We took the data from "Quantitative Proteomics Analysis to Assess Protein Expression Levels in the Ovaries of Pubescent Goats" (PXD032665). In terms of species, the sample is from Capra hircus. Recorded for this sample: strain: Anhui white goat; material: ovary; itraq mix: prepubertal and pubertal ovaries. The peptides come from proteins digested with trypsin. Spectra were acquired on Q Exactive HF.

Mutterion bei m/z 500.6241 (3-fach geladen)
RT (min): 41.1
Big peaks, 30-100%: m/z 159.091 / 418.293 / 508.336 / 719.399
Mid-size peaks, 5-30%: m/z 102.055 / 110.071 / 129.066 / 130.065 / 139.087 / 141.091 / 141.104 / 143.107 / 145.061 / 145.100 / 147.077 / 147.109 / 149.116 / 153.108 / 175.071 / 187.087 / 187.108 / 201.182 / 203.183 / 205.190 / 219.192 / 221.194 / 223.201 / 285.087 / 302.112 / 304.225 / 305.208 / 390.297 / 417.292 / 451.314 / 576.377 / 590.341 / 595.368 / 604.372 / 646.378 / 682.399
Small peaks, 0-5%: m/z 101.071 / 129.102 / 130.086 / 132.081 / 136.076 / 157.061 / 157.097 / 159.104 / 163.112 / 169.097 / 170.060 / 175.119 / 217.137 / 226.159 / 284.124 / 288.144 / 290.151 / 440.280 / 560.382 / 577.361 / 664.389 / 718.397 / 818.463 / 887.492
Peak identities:
719.399: b_3
418.293: b_1
508.336: y_2
159.091: imm(W)
305.208: tag ion
682.399: y_4
451.314: y_1
595.368: y_3
302.112: internal WD
187.108: internal VS
390.297: a_1
147.077: internal SS-CO
604.372: b_2
175.071: internal SS
576.377: a_2
145.061: internal SG
157.061: internal SS-H2O
818.463: b_4
226.159: y_1++
664.389: y_4-H2O
577.361: y_3-H2O
169.097: internal VS-H2O
887.492: b_5-H2O
Sequence: (itraq8)-IWDVSSGK(itraq8)
Probability: 0.99
Mods: an iTRAQ 8-plex tag on the N-terminus and an iTRAQ 8-plex tag on K8
Chemical formula: C54[13C]14H110N16[15N]2O19
Precursor error: -6.7 ppm
Neutral mass: 1498.850 Da